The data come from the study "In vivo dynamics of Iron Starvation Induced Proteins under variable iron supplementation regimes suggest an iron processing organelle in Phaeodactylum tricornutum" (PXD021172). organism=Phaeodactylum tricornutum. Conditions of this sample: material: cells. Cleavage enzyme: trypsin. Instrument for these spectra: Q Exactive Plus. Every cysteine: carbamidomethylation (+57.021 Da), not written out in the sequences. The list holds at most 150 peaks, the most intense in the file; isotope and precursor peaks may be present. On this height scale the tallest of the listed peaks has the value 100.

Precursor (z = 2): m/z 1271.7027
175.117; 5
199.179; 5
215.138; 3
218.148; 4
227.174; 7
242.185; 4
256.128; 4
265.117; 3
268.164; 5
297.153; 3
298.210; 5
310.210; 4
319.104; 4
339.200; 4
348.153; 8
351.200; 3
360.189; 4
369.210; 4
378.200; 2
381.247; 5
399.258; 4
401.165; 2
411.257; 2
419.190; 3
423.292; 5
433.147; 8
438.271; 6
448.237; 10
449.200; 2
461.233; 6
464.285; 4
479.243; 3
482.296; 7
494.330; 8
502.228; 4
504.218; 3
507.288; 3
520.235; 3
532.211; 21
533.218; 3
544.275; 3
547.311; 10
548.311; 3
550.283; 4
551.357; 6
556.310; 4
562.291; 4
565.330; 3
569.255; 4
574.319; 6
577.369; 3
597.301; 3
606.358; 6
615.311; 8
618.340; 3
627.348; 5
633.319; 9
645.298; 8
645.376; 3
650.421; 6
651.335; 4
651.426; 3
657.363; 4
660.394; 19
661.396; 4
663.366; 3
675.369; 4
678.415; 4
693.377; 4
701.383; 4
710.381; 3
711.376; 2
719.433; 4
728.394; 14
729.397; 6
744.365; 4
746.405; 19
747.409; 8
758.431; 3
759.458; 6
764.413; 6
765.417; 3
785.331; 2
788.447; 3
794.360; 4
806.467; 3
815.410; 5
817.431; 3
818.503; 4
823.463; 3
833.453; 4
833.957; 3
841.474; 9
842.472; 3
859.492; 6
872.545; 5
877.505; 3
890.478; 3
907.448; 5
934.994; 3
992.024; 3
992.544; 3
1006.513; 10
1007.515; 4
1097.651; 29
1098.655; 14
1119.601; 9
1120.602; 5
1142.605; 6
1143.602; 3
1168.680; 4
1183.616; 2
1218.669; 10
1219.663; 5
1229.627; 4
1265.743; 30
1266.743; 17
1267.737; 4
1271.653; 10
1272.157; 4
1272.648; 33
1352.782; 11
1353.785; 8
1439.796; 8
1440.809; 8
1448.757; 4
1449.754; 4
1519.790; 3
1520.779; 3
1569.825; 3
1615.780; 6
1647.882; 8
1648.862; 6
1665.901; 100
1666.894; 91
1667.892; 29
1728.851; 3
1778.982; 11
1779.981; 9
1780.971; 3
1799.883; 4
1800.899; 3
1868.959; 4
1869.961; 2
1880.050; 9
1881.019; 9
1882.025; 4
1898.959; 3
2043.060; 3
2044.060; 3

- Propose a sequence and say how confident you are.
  {"LLATTYTLPESSPAPGALVLVTEAK": "almost certain, 99%"}

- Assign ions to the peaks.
  199.179 a(2), 215.138 internal TL, 218.148 y(2), 227.174 b(2), 256.128 internal SPA, 265.117 internal TY, 297.153 internal APGA, 298.210 b(3), 339.200 internal PGAL, 360.189 internal YTL-H2O, 378.200 internal YTL, 381.247 b(4)-H2O, 399.258 b(4), 401.165 internal PESS, 438.271 internal PGALV, 448.237 y(4), 482.296 b(5)-H2O, 507.288 internal PAPGAL, 547.311 y(5), 548.311 y(5) iso1, 569.255 internal PESSPA, 660.394 y(6), 661.396 y(6) iso1, 663.366 b(6), 746.405 b(7)-H2O, 747.409 b(7)-H2O iso1, 759.458 y(7), 764.413 b(7), 765.417 b(7) iso1, 833.453 y(17)++, 833.957 y(17)++ iso1, 859.492 b(8)-H2O, 872.545 y(8), 877.505 b(8), 1097.651 y(11), 1098.655 y(11) iso1, 1168.680 y(12), 1265.743 y(13), 1266.743 y(13) iso1, 1267.737 y(13) iso2, 1352.782 y(14), 1353.785 y(14) iso1, 1439.796 y(15), 1440.809 y(15) iso1, 1647.882 y(17)-H2O, 1648.862 y(17)-NH3, 1665.901 y(17), 1666.894 y(17) iso1, 1667.892 y(17) iso2, 1778.982 y(18), 1779.981 y(18) iso1, 1780.971 y(18) iso2, 1880.050 y(19), 2043.060 y(20), 2044.060 y(20) iso1

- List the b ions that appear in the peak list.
  b2, b3, b4, b6, b7 and b8.